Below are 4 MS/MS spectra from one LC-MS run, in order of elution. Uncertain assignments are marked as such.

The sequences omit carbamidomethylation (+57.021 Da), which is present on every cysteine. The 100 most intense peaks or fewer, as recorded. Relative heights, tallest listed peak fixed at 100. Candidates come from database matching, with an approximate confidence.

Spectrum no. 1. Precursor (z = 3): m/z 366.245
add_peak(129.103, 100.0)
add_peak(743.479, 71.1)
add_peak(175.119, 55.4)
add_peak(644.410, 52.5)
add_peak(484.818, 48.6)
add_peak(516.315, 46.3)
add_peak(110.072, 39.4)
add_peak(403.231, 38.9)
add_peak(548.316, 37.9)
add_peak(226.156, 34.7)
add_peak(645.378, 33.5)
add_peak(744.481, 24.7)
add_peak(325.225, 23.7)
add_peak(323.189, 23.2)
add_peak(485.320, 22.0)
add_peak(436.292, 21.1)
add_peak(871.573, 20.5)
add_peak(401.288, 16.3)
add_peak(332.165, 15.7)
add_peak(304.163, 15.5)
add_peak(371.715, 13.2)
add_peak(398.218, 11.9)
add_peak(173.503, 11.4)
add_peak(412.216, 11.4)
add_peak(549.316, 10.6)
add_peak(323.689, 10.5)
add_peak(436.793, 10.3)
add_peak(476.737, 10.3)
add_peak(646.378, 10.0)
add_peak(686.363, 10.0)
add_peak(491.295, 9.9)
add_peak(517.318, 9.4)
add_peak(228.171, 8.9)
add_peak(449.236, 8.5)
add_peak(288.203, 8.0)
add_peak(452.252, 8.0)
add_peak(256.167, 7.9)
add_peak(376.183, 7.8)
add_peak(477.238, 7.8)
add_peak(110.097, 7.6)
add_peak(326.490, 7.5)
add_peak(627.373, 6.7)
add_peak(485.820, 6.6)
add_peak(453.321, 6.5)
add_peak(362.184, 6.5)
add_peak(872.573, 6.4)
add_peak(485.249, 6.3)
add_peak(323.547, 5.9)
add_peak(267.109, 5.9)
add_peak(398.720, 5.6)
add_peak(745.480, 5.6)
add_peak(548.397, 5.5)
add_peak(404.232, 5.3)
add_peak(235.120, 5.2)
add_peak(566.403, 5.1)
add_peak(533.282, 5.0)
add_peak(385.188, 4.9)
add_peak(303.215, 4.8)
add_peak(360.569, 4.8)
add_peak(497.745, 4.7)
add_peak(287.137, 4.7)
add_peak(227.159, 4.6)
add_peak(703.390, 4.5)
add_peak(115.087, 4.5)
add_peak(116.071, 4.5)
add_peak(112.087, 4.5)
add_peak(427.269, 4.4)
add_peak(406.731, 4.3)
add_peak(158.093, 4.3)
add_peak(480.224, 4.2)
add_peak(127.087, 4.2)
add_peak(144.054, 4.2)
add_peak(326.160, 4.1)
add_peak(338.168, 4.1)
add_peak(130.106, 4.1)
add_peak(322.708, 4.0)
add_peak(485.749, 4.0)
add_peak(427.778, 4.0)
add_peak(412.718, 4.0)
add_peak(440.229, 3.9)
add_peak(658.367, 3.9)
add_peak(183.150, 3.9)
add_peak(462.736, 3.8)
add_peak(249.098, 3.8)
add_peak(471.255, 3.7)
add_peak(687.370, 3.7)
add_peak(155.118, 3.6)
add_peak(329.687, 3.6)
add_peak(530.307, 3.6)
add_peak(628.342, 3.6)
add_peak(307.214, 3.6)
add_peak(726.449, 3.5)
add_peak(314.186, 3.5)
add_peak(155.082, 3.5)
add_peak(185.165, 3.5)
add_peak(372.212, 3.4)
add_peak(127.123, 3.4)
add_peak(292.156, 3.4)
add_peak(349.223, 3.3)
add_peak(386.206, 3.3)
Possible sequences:
  KPKVKLVER (near certain, 99%)
Mods: none; Bonds covered: 8 of 8
Assignments:
m/z 743.479: y6
m/z 175.119: y1
m/z 644.410: y5
m/z 484.818: y8^2
m/z 516.315: y4
m/z 403.231: y3
m/z 226.156: b2
m/z 744.481: y6 M+1
m/z 325.225: internal PKV
m/z 485.320: y8^2 M+1
m/z 436.292: y7^2
m/z 871.573: y7
m/z 304.163: y2
m/z 436.793: y7^2 M+1
m/z 517.318: y4 M+1
m/z 228.171: internal KV
m/z 485.820: y8^2 M+2
m/z 453.321: b4
m/z 872.573: y7 M+1
m/z 323.547: y8^3
m/z 745.480: y6 M+2
m/z 404.232: y3 M+1
m/z 566.403: internal PKVKL
m/z 360.569: parent-NH3^3
m/z 287.137: y2-NH3
m/z 227.159: b2 M+1
m/z 112.087: immonium R-NH3
m/z 158.093: y1-NH3
m/z 322.708: y5^2
m/z 427.778: y7-NH3^2
m/z 726.449: y6-NH3
m/z 386.206: y3-NH3

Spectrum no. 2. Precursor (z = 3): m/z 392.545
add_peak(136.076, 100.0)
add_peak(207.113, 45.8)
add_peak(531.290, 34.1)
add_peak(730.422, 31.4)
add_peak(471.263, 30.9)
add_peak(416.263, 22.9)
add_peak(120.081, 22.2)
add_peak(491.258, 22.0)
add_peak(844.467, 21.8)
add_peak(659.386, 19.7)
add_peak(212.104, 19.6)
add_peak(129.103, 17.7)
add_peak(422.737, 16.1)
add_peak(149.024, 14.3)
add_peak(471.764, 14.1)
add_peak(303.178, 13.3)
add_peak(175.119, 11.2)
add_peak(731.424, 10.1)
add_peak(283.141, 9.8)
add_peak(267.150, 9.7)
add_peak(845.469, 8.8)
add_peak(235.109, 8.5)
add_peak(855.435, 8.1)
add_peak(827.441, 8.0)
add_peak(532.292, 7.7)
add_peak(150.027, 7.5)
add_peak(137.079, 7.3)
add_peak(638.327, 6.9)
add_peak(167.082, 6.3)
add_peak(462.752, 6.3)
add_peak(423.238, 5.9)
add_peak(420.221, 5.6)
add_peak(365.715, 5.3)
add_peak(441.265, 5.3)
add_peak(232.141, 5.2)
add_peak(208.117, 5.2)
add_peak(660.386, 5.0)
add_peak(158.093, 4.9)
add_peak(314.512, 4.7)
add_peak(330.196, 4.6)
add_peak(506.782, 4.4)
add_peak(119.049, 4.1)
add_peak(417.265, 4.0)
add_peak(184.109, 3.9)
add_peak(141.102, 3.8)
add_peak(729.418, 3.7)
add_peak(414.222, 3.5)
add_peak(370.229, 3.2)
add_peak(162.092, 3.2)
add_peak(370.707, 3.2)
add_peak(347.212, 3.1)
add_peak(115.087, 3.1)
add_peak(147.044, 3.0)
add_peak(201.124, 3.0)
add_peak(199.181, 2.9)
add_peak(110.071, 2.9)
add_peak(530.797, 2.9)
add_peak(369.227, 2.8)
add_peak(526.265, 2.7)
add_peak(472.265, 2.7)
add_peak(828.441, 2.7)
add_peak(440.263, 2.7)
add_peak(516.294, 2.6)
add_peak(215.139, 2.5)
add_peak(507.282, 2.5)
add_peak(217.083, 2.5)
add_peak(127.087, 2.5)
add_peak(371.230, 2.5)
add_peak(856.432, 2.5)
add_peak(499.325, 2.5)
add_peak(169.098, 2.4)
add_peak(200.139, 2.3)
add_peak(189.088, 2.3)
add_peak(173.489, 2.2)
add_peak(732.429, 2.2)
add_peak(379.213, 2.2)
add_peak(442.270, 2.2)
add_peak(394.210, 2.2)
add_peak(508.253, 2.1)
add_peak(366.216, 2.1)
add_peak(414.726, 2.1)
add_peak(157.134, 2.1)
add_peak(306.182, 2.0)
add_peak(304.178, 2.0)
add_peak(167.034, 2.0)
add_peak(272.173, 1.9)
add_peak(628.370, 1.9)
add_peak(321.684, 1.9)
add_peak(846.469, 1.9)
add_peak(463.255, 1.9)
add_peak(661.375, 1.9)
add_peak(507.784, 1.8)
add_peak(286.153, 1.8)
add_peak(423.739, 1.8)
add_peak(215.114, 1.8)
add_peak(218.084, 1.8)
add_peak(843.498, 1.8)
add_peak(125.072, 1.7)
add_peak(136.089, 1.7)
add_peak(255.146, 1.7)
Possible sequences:
  YAPNAKDLAGR (near certain, 99%)
Mods: none; Bonds covered: 10 of 10
Assignments:
m/z 136.076: immonium Y
m/z 207.113: a2
m/z 531.290: y5
m/z 730.422: y7
m/z 471.263: y9^2
m/z 416.263: y4
m/z 844.467: y8
m/z 659.386: y6
m/z 212.104: internal PN
m/z 422.737: y8^2
m/z 471.764: y9^2 M+1
m/z 303.178: y3
m/z 175.119: y1
m/z 731.424: y7 M+1
m/z 283.141: internal APN
m/z 845.469: y8 M+1
m/z 235.109: b2
m/z 855.435: b8-H2O
m/z 827.441: y8-NH3
m/z 532.292: y5 M+1
m/z 137.079: immonium Y M+1
m/z 462.752: y9-NH3^2
m/z 423.238: y8^2 M+1
m/z 365.715: y7^2
m/z 232.141: y2
m/z 208.117: a2 M+1
m/z 660.386: y6 M+1
m/z 158.093: y1-NH3
m/z 314.512: y9^3
m/z 330.196: y6^2
m/z 506.782: y10^2
m/z 417.265: y4 M+1
m/z 184.109: internal PN-CO
m/z 141.102: internal AP-CO
m/z 414.222: y8-NH3^2
m/z 526.265: internal PNAKD
m/z 472.265: y9^2 M+2
m/z 828.441: y8-NH3 M+1
m/z 507.282: y10^2 M+1
m/z 856.432: b8-H2O M+1
m/z 169.098: internal AP
m/z 200.139: internal AK
m/z 732.429: y7 M+2
m/z 366.216: y7^2 M+1
m/z 414.726: y8-NH3^2 M+1
m/z 321.684: y6-NH3^2
m/z 846.469: y8 M+2
m/z 463.255: y9-NH3^2 M+1
m/z 507.784: y10^2 M+2
m/z 286.153: y3-NH3
m/z 423.739: y8^2 M+2
m/z 215.114: y2-NH3

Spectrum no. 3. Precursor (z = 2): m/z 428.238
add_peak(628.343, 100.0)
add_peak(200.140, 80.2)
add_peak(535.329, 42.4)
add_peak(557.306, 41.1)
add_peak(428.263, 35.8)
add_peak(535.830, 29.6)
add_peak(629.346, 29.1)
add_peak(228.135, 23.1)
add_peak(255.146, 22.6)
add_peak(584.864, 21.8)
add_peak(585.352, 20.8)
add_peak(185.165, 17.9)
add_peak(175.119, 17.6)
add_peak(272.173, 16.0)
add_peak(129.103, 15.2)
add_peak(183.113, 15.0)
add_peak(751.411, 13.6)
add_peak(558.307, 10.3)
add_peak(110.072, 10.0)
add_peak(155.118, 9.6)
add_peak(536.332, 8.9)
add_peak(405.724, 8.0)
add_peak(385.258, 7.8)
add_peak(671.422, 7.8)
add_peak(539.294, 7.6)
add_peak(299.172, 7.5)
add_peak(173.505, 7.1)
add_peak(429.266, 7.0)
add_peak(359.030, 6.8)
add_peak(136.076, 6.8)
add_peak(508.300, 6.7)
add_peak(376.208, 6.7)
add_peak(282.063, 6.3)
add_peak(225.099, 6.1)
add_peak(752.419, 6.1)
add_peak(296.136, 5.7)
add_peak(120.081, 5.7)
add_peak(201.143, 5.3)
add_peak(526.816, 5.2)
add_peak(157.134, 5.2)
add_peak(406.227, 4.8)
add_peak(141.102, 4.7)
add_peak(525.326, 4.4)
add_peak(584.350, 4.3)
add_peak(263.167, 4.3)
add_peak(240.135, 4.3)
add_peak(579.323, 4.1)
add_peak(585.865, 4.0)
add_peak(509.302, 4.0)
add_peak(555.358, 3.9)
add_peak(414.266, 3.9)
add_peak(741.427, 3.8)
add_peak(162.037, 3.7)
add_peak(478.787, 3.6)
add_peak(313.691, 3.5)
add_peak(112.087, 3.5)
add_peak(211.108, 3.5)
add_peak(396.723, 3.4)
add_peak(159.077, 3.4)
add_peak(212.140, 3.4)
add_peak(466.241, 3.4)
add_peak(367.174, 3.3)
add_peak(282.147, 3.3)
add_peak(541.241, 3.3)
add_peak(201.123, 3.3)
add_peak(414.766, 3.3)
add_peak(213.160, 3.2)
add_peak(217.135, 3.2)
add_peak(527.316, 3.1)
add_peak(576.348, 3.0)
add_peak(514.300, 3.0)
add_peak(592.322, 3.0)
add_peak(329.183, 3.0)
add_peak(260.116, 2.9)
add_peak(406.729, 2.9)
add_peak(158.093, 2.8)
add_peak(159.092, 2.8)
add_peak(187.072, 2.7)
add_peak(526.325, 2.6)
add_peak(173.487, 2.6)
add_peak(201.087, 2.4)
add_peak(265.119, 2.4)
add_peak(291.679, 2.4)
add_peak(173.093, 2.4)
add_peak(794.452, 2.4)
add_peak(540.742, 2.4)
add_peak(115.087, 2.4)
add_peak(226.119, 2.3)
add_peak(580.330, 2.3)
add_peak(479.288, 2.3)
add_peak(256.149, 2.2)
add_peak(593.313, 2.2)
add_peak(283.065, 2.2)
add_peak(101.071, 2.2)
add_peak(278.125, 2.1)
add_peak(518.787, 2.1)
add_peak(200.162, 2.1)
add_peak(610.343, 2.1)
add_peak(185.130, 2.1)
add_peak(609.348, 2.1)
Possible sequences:
  NLAEGVPR (likely, 75%)
Assignments:
m/z 628.343: y6
m/z 200.140: a2
m/z 557.306: y5
m/z 629.346: y6 M+1
m/z 228.135: b2
m/z 255.146: y2-NH3
m/z 175.119: y1
m/z 272.173: y2
m/z 558.307: y5 M+1
m/z 539.294: y5-H2O
m/z 299.172: b3
m/z 157.134: internal LA-CO
m/z 741.427: y7
m/z 112.087: immonium R-NH3
m/z 211.108: b2-NH3
m/z 159.077: internal EG-CO
m/z 282.147: b3-NH3
m/z 158.093: y1-NH3
m/z 187.072: internal EG
m/z 201.087: internal AE
m/z 173.093: internal AE-CO
m/z 256.149: y2-NH3 M+1
m/z 185.130: internal LA

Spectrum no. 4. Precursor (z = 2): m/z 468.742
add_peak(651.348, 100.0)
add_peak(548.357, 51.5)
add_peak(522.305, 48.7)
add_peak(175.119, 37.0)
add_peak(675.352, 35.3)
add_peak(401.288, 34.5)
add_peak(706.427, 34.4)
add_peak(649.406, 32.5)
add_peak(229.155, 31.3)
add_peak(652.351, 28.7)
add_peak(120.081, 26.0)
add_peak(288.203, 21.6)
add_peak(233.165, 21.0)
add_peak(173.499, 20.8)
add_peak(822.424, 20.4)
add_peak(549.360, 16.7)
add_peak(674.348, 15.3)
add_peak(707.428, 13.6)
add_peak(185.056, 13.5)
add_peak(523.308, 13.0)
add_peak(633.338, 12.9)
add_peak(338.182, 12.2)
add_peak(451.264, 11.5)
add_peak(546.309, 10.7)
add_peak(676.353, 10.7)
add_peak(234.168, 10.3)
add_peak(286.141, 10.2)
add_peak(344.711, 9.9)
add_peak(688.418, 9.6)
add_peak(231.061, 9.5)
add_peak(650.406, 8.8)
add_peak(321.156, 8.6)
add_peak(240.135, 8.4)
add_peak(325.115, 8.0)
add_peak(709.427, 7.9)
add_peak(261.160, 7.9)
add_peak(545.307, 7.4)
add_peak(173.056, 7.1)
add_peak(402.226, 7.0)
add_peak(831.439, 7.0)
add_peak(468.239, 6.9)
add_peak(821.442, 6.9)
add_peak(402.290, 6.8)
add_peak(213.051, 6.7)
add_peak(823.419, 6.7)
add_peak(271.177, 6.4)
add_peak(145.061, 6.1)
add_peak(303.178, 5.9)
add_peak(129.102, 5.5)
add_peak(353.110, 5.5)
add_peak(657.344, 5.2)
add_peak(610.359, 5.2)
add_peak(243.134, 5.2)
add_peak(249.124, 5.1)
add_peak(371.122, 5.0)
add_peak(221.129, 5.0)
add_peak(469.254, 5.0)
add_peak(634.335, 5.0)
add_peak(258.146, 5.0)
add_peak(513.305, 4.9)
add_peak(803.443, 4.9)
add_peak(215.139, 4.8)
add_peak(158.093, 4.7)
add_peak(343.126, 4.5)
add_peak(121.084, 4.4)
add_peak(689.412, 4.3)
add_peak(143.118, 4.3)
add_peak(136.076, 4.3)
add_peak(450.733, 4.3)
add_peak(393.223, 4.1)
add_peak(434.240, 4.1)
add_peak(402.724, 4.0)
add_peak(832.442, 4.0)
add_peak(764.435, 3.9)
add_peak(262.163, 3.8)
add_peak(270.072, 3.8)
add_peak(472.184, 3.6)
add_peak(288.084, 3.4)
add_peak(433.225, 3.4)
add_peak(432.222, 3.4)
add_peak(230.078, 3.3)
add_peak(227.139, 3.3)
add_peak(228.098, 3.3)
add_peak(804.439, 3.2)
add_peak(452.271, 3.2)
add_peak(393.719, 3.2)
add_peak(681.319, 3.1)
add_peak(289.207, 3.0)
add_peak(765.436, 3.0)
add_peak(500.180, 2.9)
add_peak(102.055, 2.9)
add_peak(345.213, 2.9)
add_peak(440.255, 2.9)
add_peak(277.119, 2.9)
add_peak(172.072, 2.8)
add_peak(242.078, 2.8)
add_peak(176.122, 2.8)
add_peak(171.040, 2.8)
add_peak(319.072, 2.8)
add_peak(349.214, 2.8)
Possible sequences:
  DGIEALYR (near certain, 98%)
Mods: none; Bonds covered: 7 of 7
Assignments:
m/z 651.348: y5
m/z 522.305: y4
m/z 175.119: y1
m/z 652.351: y5 M+1
m/z 523.308: y4 M+1
m/z 633.338: y5-H2O
m/z 338.182: y2
m/z 451.264: y3
m/z 286.141: b3
m/z 321.156: y2-NH3
m/z 173.056: b2
m/z 402.226: y7-H2O^2
m/z 821.442: y7
m/z 145.061: a2
m/z 634.335: y5-H2O M+1
m/z 258.146: a3
m/z 803.443: y7-H2O
m/z 158.093: y1-NH3
m/z 136.076: immonium Y
m/z 434.240: y3-NH3
m/z 402.724: y7-H2O^2 M+1
m/z 764.435: y6
m/z 804.439: y7-H2O M+1
m/z 452.271: y3 M+1
m/z 765.436: y6 M+1
m/z 102.055: immonium E
m/z 176.122: y1 M+1

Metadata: The protease here was trypsin. Precursors were fragmented using HCD.